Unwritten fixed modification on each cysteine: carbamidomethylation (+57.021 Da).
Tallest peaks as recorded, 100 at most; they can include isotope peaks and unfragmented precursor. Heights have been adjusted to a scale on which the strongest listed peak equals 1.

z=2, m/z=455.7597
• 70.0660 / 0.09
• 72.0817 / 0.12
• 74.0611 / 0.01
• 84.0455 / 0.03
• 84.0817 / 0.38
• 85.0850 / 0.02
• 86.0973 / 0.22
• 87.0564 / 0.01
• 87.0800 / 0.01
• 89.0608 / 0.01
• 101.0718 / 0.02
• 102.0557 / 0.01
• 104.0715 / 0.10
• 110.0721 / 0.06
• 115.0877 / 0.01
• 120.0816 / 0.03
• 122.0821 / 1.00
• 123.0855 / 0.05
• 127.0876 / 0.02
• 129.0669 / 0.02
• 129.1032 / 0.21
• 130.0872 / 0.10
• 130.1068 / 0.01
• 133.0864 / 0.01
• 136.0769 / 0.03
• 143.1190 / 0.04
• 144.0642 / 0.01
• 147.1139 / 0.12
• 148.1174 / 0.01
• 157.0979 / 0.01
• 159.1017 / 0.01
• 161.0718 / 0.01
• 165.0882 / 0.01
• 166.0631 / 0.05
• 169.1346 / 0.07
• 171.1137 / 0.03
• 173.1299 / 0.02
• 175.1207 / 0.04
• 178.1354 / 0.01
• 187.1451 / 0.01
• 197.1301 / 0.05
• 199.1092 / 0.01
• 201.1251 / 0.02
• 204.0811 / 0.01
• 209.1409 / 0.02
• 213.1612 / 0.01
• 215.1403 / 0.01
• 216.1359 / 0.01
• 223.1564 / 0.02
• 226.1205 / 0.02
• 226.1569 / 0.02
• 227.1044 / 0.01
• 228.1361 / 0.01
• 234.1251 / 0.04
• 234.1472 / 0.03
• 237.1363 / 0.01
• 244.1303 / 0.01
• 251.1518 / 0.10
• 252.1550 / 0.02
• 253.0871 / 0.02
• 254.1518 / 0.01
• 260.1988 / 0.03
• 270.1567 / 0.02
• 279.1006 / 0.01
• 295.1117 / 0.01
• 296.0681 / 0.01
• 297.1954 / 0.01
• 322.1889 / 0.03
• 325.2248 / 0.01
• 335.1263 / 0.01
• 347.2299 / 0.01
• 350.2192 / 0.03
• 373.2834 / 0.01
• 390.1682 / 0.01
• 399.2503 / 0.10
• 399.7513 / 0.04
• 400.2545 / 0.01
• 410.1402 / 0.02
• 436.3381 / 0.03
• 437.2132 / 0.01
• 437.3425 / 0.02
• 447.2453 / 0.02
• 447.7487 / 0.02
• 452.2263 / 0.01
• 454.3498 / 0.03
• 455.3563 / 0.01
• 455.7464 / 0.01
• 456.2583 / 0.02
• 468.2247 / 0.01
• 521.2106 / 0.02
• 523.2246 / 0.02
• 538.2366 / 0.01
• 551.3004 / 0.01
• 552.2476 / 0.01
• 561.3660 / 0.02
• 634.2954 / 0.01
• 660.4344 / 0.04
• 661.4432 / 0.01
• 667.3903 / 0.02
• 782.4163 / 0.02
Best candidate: KDYMIIK (0.99)
PTMs: none
Molecular formula: C42H71N9O11S
Calculated monoisotopic mass: 909.4994 Da
Mass error: +6.0 ppm
Stretches of unproven order: Y3-M4
Assignments:
- 84.0817: Imm-K-NH3
- 85.0850: Imm-K-NH3+i
- 86.0973: Imm-L/I
- 129.1032: y(1)-H2O
- 130.0872: y(1)-NH3
- 130.1068: y(1)-H2O+i
- 136.0769: Imm-Y
- 147.1139: y(1)
- 148.1174: y(1)+i
- 216.1359: a(2)
- 226.1205: b(2)-H2O
- 227.1044: b(2)-NH3
- 244.1303: b(2)
- 260.1988: y(2)
- 373.2834: y(3)
- 390.1682: b(3)-NH3
- 447.2453: prec-NH3(2+)
- 447.7487: prec-NH3(2+)+i
- 521.2106: b(4)-NH3
- 538.2366: b(4)
- 634.2954: b(5)-NH3
- 667.3903: y(5)
- 782.4163: y(6)

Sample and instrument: The study's record names Ixodes scapularis and Oryctolagus cuniculus. The sample: extract: urea protein extract, trypsin digest. Digest: trypsin. Measurements were performed with Q Exactive HF as the instrument.